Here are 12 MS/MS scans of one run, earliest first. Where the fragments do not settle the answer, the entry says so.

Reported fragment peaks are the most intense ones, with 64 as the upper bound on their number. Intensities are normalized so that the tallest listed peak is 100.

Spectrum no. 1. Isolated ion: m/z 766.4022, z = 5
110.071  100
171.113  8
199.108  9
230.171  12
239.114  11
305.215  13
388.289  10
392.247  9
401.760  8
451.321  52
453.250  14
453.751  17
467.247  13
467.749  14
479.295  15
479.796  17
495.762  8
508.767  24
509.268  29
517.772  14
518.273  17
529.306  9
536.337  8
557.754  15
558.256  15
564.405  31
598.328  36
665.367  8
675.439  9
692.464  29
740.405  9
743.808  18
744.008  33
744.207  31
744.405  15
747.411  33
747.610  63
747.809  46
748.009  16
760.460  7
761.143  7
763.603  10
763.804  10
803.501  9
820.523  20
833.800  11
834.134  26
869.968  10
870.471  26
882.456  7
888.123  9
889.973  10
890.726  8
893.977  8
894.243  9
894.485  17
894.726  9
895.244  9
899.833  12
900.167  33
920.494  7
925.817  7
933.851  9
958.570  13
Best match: (+304.21)-SHS(+79.97)PTHTPTPETK(+304.21)PPTEDELHQQIK(+304.21) (prob. 85%); else other (prob. 15%)
Molecular formula: C146[13C]21H267N38[15N]6O55P; Explained intensity: 39%; Source protein: Regulator of G-protein signaling 7 (Rgs7, O54829)
Explained peaks:
ion	m/z
y1	451.321
y2	564.405
y3	692.464
y4	820.523
y5^2+	479.295
y12^2+	869.968
b1	392.247
b2	529.306
y3-NH3	675.439
y4-NH3	803.501
b3-H3PO4	598.328
b6-H3PO4^2+	467.247
b7-H3PO4^2+	517.772
b7-H2O^2+	557.754
imm(H)	110.071
whole tag	305.215
b6-H3PO4^2+ 13C	467.749
y5^2+ 13C	479.796
b7-H3PO4^2+ 13C	518.273
b7-H2O^2+ 13C	558.256

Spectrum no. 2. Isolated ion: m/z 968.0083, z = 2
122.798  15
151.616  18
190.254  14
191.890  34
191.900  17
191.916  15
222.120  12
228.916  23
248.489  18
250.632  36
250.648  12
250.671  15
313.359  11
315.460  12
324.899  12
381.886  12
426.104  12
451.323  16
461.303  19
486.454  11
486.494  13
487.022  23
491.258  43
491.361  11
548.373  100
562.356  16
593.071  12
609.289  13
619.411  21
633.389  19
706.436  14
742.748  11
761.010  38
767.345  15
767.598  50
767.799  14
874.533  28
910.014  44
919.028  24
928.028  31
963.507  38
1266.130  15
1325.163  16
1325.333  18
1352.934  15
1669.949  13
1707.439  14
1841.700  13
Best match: (+304.21)-GVTASSSS(+79.97)PASAPK(+304.21) (prob. 45%); else (+304.21)-GVTAS(+79.97)SSSPASAPK(+304.21) (prob. 25%); else (+304.21)-GVTASS(+79.97)SSPASAPK(+304.21) (prob. 15%); else (+304.21)-GVTASSS(+79.97)SPASAPK(+304.21) (prob. 15%)
Source protein: Neural cell adhesion molecule 1 (Ncam1, P13595)
Explained peaks (best match):
ion	m/z
y1	451.323
y2	548.373
y3	619.411
y4	706.436
y6	874.533
b2	461.303
b3	562.356
b4	633.389
b8-H3PO4	963.507
prec-H3PO4^2+	919.028

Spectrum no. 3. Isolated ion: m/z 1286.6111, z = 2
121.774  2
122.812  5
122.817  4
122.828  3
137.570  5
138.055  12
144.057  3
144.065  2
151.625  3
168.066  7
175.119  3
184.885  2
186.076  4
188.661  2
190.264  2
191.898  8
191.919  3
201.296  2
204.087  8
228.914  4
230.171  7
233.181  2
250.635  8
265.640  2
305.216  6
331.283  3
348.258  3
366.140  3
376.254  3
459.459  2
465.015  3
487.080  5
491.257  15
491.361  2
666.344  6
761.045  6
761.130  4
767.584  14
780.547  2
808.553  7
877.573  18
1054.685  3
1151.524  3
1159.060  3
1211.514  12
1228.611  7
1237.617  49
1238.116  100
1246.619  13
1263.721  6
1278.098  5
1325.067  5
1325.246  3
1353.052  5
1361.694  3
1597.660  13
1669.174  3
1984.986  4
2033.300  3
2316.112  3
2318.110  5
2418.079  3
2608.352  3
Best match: (+304.21)-AK(+304.21)S(+79.97)PSSDSWTC(+57.02)ADASTGR (prob. 90%)
Molecular formula: C91[13C]14H169N26[15N]4O40PS; Explained intensity: 53%; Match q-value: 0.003; Source protein: ADP-ribosylation factor GTPase-activating protein 1 (Arfgap1, Q9EPJ9)
Explained peaks:
ion	m/z
y1	175.119
y5	491.257
y11	1211.514
y15	1597.660
b1	376.254
b2	808.553
b7	1361.694
b3-H3PO4	877.573
b7-H3PO4	1263.721
a1	348.258
prec-H3PO4^2+	1237.617
prec-NH3^2+	1278.098
whole tag	305.216
prec-H3PO4^2+ 13C	1238.116

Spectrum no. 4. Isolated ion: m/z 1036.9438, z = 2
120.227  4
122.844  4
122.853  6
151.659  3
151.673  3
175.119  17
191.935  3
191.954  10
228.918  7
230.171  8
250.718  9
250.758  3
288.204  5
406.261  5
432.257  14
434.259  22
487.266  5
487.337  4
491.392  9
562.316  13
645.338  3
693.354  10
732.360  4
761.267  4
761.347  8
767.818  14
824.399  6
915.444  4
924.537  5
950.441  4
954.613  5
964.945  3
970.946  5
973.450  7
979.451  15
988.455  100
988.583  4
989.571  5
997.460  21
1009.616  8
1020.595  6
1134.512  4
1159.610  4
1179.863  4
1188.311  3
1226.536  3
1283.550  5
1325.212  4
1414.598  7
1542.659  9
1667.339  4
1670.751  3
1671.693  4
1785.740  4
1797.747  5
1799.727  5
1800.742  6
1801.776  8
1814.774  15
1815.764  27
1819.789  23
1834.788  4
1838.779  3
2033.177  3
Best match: (+304.21)-EQMMNSSMSSGS(+79.97)GSLR (prob. 45%); else (+304.21)-EQMMNSSMSS(+79.97)GSGSLR (prob. 35%); else (+304.21)-EQMMNSSMS(+79.97)SGSGSLR (prob. 10%)
Source protein: Disks large homolog 3 (Dlg3, P70175)
Explained peaks (best match):
ion	m/z
y1	175.119
y2	288.204
y4	432.257
b1	434.259
b2	562.316
b3	693.354
b4	824.399
y7-H3PO4	645.338
y8-H3PO4	732.360
y10-H3PO4	950.441
a1	406.261

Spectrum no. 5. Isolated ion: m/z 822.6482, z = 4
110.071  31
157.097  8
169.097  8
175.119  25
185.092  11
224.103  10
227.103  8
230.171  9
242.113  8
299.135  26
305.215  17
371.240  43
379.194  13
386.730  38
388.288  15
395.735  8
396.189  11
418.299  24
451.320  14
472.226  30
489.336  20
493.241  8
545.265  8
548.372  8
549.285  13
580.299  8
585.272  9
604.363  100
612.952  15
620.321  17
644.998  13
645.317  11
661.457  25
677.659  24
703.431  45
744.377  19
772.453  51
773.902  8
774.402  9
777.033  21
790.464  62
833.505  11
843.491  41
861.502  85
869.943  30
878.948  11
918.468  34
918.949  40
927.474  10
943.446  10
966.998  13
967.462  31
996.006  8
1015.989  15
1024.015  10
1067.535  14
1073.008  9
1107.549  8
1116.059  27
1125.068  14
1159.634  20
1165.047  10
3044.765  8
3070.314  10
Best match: (+304.21)-LADVSAPSGGPPPPHS(+79.97)PYSGPPSRGS(+79.97)PVR (prob. 45%); else (+304.21)-LADVSAPSGGPPPPHSPYS(+79.97)GPPSRGS(+79.97)PVR (prob. 10%); else (+304.21)-LADVSAPSGGPPPPHS(+79.97)PYSGPPS(+79.97)RGSPVR (prob. 10%); else (+304.21)-LADVSAPSGGPPPPHSPY(+79.97)SGPPSRGS(+79.97)PVR (prob. 10%); else other (prob. 25%)
Explained peaks (best match):
ion	m/z
y1	175.119
y3	371.240
y10^2+	545.265
b1	418.299
b2	489.336
b3	604.363
b4	703.431
b5	790.464
b6	861.502
b10	1159.634
y18-H3PO4^2+	967.462
y19-H3PO4^2+	1015.989
y21-H3PO4^2+	1073.008
y23-H3PO4^2+	1165.047
b5-H2O	772.453
b6-H2O	843.491
a6	833.505
internal PS-CO	157.097
internal AP	169.097
internal PS	185.092
internal PSG-H2O	224.103
internal PSG	242.113
internal PSGG	299.135
internal PSGGP	396.189
internal PSGGPP	493.241
imm(H)	110.071
whole tag	305.215

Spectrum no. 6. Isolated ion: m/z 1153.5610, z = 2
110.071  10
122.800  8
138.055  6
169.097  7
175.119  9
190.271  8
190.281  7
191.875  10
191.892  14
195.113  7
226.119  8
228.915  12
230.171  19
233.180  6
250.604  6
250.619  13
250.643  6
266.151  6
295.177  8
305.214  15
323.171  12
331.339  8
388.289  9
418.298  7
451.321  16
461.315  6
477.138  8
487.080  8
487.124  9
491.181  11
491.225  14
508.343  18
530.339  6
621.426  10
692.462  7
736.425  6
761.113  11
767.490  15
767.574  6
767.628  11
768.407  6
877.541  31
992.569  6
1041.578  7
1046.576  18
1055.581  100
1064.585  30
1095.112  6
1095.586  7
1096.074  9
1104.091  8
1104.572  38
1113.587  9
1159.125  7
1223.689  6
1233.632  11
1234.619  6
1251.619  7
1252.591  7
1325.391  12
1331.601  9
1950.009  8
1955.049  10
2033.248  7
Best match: (+304.21)-RS(+79.97)S(+79.97)SSTMLDGAGALGK(+304.21) (prob. 20%); else (+304.21)-RS(+79.97)SSS(+79.97)TMLDGAGALGK(+304.21) (prob. 20%); else (+304.21)-RS(+79.97)SS(+79.97)STMLDGAGALGK(+304.21) (prob. 20%); else (+304.21)-RS(+79.97)SSST(+79.97)MLDGAGALGK(+304.21) (prob. 10%); else other (prob. 30%)
Explained peaks (best match):
ion	m/z
y1	451.321
y2	508.343
y3	621.426
y4	692.462
y7	877.541
y8	992.569
b1	461.315
b2-H3PO4	530.339
b9-H3PO4	1331.601
prec-H3PO4^2+	1104.572
whole tag	305.214

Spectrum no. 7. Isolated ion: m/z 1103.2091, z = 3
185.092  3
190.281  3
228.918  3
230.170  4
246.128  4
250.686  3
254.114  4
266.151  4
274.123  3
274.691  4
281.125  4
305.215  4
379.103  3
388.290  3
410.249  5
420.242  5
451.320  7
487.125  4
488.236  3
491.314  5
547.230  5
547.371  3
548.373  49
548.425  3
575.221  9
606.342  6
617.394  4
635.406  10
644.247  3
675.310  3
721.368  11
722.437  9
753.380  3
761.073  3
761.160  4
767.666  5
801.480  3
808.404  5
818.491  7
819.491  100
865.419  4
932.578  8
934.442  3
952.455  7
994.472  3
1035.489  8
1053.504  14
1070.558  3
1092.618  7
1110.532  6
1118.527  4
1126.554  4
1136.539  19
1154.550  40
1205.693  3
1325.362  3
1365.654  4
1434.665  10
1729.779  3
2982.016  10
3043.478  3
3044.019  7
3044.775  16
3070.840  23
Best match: (+304.21)-DSVDSGSTTPNS(+79.97)PVSESALC(+57.02)IPSSPK(+304.21) (prob. 70%); else (+304.21)-DSVDSGSTTPNSPVSES(+79.97)ALC(+57.02)IPSSPK(+304.21) (prob. 15%); else (+304.21)-DSVDSGSTTPNSPVS(+79.97)ESALC(+57.02)IPSSPK(+304.21) (prob. 10%)
Source protein: Metabotropic glutamate receptor 5 (Grm5, Q3UVX5)
Explained peaks (best match):
ion	m/z
y1	451.320
y2	548.373
y2^2+	274.691
y3	635.406
y4	722.437
y5	819.491
y5^2+	410.249
y6	932.578
y8	1205.693
b1	420.242
b3	606.342
b4	721.368
b5	808.404
b6	865.419
b7	952.455
b8	1053.504
b9	1154.550
b11	1365.654
y3-H2O	617.394
y5-H2O	801.480
b7-H2O	934.442
b8-H2O	1035.489
b9-H2O	1136.539
b12-H3PO4	1434.665
a9	1126.554
internal PS	185.092
internal LC(+57.02)-CO	246.128
internal LC(+57.02)	274.123
internal PNS(+79.97)	379.103
internal PNS(+79.97)PV	575.221
whole tag	305.215

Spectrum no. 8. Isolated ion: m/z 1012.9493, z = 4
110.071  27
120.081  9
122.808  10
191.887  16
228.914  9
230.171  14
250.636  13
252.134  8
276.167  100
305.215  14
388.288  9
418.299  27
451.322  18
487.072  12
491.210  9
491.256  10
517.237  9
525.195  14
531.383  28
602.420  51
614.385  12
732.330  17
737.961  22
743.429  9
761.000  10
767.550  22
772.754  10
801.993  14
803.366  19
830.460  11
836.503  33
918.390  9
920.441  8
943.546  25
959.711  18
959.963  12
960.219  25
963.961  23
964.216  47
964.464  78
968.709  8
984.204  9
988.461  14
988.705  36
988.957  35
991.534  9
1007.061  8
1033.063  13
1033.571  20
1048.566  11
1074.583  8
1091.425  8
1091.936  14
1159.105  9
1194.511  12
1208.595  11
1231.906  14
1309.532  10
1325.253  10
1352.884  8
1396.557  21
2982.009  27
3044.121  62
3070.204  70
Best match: (+304.21)-LLAPEDVK(+304.21)QS(+79.97)PDEFC(+57.02)HSDFEDASQGS(+79.97)DTR (prob. 85%); else (+304.21)-LLAPEDVK(+304.21)QS(+79.97)PDEFC(+57.02)HSDFEDAS(+79.97)QGSDTR (prob. 15%)
Molecular formula: C153[13C]14H258N40[15N]4O66P2S; Explained intensity: 45%; Source protein: BTB/POZ domain-containing protein KCTD16 (Kctd16, Q5DTY9)
Explained peaks (best match):
ion	m/z
y2	276.167
b1	418.299
b2	531.383
b3	602.420
b6	943.546
b8^2+	737.961
b9^2+	801.993
b12^2+	991.534
y5-H3PO4	517.237
y7-H3PO4	732.330
y8-H3PO4	803.366
y9-H3PO4	918.390
y11-H3PO4	1194.511
y12-H3PO4	1309.532
y13-H3PO4	1396.557
y19-H3PO4^2+	1091.425
b10-H3PO4^2+	836.503
b13-H3PO4^2+	1007.061
prec-H3PO4^4+	988.461
imm(H)	110.071
imm(F)	120.081
whole tag	305.215
prec-H3PO4^4+ 13C	988.705
prec-H3PO4^4+ 13C2	988.957
y19-H3PO4^2+ 13C	1091.936

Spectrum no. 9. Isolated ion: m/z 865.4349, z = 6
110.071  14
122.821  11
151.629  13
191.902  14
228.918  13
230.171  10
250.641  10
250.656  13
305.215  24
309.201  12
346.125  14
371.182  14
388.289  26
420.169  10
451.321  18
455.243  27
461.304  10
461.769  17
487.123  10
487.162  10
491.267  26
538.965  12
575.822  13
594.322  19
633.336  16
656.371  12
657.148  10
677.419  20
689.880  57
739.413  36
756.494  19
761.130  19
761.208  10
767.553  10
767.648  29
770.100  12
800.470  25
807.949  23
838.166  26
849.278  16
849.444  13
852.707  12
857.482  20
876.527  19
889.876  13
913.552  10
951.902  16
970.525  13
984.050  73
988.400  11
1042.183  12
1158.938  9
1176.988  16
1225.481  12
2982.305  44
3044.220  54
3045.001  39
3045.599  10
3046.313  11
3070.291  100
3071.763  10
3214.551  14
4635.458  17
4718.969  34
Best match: (+304.21)-GS(+79.97)YM(+15.99)EVEDNRS(+79.97)QVETEDLILK(+304.21)PGVVHVIDIDRGEEK(+304.21) (prob. 85%); else other (prob. 15%)
Molecular formula: C199[13C]21H361N51[15N]6O79P2S; Explained intensity: 37%; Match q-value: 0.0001; Source protein: Aquaporin-4 (Aqp4, P55088)
Explained peaks:
ion	m/z
y1	451.321
y5^2+	461.769
y7^2+	575.822
y8^2+	633.336
y9^2+	689.880
y10^2+	739.413
y11^2+	807.949
y11^3+	538.965
y12^2+	857.482
y15^2+	984.050
y15^3+	656.371
y16^3+	800.470
y17^3+	838.166
y19^3+	913.552
y20^3+	951.902
b13^2+	988.400
b17^2+	1225.481
b3-H3PO4	594.322
b12-H3PO4^2+	889.876
internal TED	346.125
imm(H)	110.071
whole tag	305.215

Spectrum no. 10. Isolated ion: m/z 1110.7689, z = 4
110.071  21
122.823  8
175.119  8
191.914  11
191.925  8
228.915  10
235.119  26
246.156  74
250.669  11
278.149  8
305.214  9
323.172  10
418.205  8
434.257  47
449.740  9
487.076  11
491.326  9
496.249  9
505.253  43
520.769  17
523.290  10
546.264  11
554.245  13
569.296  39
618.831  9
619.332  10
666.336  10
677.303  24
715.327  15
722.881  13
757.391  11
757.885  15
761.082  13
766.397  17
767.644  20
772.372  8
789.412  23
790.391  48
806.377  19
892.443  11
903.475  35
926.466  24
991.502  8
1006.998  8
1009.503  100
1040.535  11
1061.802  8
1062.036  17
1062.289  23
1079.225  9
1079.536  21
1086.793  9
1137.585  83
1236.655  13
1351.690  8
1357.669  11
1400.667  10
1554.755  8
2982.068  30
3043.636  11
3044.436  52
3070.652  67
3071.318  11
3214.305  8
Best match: (+304.21)-EPSGNHT(+79.97)PPQLSPSLSQSTYTTGGS(+79.97)LDVPHIIMQGDAR (prob. 30%); else (+304.21)-EPSGNHT(+79.97)PPQLSPSLSQSTYT(+79.97)TGGSLDVPHIIMQGDAR (prob. 20%); else (+304.21)-EPSGNHT(+79.97)PPQLSPSLSQSTYTT(+79.97)GGSLDVPHIIMQGDAR (prob. 15%); else (+304.21)-EPSGNHT(+79.97)PPQLS(+79.97)PSLSQSTYTTGGSLDVPHIIMQGDAR (prob. 5%); else other (prob. 30%)
Explained peaks (best match):
ion	m/z
y1	175.119
y2	246.156
y4	418.205
y5	546.264
y6	677.303
y7	790.391
y8	903.475
y9	1040.535
y9^2+	520.769
y10	1137.585
y10^2+	569.296
y11	1236.655
y11^2+	618.831
y12	1351.690
b1	434.257
b5	789.412
b6	926.466
b7^2+	554.245
b10^2+	715.327
y19-H3PO4^2+	1006.998
b7-H3PO4	1009.503
b7-H3PO4^2+	505.253
b10-H3PO4^2+	666.336
b11-H3PO4^2+	722.881
b12-H3PO4^2+	766.397
b12-H2O^2+	806.377
internal PH	235.119
internal PPQ	323.172
internal PPQLS	523.290
imm(H)	110.071
whole tag	305.214
y11^2+ 13C	619.332

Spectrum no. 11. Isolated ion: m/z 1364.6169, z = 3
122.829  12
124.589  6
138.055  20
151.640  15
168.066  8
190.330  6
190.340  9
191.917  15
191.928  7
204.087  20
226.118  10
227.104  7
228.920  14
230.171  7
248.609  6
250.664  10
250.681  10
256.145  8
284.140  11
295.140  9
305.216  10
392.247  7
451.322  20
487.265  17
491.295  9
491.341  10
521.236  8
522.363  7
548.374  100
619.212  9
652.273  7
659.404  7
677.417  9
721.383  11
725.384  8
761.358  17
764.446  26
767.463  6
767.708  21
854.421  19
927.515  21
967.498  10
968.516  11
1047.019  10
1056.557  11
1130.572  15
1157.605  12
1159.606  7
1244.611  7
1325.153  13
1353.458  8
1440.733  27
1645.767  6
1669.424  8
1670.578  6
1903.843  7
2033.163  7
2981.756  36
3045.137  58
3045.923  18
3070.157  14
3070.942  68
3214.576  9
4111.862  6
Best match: (+304.21)-SEGFELYNNSAQNGS(+79.97)PESPQMPWTEYSEPK(+304.21) (prob. 35%); else (+304.21)-SEGFELYNNSAQNGSPES(+79.97)PQMPWTEYSEPK(+304.21) (prob. 35%); else (+304.21)-SEGFELYNNS(+79.97)AQNGSPESPQMPWTEYSEPK(+304.21) (prob. 15%)
Source protein: Afadin (Afdn, Q9QZQ1)
Explained peaks (best match):
ion	m/z
y1	451.322
y2	548.374
y3	677.417
y4	764.446
y5	927.515
y6	1056.557
y7	1157.605
y9	1440.733
b1	392.247
b4	725.384
b5	854.421
b6	967.498
b7	1130.572
b8	1244.611
y3-H2O	659.404
whole tag	305.216

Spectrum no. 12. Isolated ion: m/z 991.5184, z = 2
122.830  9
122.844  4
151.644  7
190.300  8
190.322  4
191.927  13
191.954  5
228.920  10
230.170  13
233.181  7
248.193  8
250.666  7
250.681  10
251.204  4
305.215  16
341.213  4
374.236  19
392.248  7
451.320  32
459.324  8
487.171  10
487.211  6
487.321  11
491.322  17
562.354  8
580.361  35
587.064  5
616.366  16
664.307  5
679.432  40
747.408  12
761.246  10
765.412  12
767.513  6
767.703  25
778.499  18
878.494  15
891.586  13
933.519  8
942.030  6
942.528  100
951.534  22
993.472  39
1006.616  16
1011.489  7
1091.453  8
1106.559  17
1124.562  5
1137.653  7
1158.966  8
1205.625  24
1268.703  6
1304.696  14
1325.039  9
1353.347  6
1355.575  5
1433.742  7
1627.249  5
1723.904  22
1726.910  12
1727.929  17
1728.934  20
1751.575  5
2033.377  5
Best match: (+304.21)-S(+79.97)IEMMDIVVEK(+304.21) (prob. 99%)
Molecular formula: C71[13C]14H147N14[15N]4O28PS2; Explained intensity: 51%; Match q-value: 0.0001; Source protein: Potassium voltage-gated channel subfamily B member 1 (Kcnb1, Q03717)
Explained peaks:
ion	m/z
y1	451.320
y2	580.361
y3	679.432
y4	778.499
y5	891.586
y6	1006.616
y7	1137.653
y8	1268.703
b6	1091.453
y2-H2O	562.354
b2-H3PO4	487.321
b3-H3PO4	616.366
b4-H3PO4	747.408
b6-H3PO4	993.472
b7-H3PO4	1106.559
b8-H3PO4	1205.625
b9-H3PO4	1304.696
b10-H3PO4	1433.742
prec-H3PO4^2+	942.528
whole tag	305.215

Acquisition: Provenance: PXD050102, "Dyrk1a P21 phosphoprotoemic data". The biological material was derived from Mus musculus. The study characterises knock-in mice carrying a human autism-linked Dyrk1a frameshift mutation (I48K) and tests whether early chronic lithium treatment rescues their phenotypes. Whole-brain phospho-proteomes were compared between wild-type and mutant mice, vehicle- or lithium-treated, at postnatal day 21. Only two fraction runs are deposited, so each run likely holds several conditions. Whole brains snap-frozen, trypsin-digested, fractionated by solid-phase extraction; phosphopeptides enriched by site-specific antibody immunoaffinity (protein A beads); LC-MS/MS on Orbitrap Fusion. The digest was prepared with trypsin. Fragment spectra were generated by HCD and measured on Orbitrap Fusion.